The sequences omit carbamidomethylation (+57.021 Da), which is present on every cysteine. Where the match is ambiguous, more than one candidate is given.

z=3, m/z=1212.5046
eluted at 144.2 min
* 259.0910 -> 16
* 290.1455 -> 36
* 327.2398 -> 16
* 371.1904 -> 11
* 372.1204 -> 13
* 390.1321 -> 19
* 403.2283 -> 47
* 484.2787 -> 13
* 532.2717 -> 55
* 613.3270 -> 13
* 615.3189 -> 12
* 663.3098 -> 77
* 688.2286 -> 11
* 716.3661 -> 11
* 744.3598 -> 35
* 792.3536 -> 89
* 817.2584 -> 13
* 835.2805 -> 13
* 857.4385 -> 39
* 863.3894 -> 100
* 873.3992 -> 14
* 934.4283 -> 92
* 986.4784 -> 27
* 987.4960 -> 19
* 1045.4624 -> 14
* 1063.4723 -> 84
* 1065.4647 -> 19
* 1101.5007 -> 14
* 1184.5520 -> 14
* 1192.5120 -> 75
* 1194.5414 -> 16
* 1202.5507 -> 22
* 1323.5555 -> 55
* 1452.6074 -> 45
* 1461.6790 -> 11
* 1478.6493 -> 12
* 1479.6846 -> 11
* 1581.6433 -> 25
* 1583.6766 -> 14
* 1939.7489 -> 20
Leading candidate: AGIIEEMLEDTFESMDDQEEMEEAAEMEIDR
Match confidence: 90%
PTMs: none | Elemental formula: C148H231N35O63S4 | Theoretical neutral mass: 3634.4831 Da | Error: +2.4 ppm | Matched intensity: 86% | Bonds covered: 21 of 30 | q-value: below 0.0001 | Observed mass: 3634.492 Da | Residues the ladder does not order: A1-E5, F12-E13, S14-M15, D16-Q18, D30-R31
Peaks accounted for:
* 259.0910 -> 16 = EE internal
* 290.1455 -> 36 = y2
* 327.2398 -> 16 = ?
* 371.1904 -> 11 = ?
* 372.1204 -> 13 = EEM-H2O internal
* 390.1321 -> 19 = EEM internal
* 403.2283 -> 47 = y3
* 484.2787 -> 13 = b5
* 532.2717 -> 55 = y4
* 613.3270 -> 13 = b6
* 615.3189 -> 12 = ?
* 663.3098 -> 77 = y5
* 688.2286 -> 11 = ?
* 716.3661 -> 11 = a7
* 744.3598 -> 35 = b7
* 792.3536 -> 89 = y6
* 817.2584 -> 13 = ?
* 835.2805 -> 13 = ?
* 857.4385 -> 39 = b8
* 863.3894 -> 100 = y7
* 873.3992 -> 14 = ?
* 934.4283 -> 92 = y8
* 986.4784 -> 27 = b9
* 987.4960 -> 19 = ?
* 1045.4624 -> 14 = y9-H2O
* 1063.4723 -> 84 = y9
* 1065.4647 -> 19 = ?
* 1101.5007 -> 14 = b10
* 1184.5520 -> 14 = b11-H2O
* 1192.5120 -> 75 = y10
* 1194.5414 -> 16 = ?
* 1202.5507 -> 22 = b11
* 1323.5555 -> 55 = y11
* 1452.6074 -> 45 = y12
* 1461.6790 -> 11 = ?
* 1478.6493 -> 12 = b13
* 1479.6846 -> 11 = ?
* 1581.6433 -> 25 = y13
* 1583.6766 -> 14 = ?
* 1939.7489 -> 20 = y16

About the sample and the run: Organism(s): Cricetulus griseus. Experimental condition: strain: CHO-K1 (monoclonal antibody producing); material: cells; medium: SFM-II; treatment: temperature shift to 31 °C. The protease used was trypsin. Data were collected with HCD fragmentation on Orbitrap Eclipse.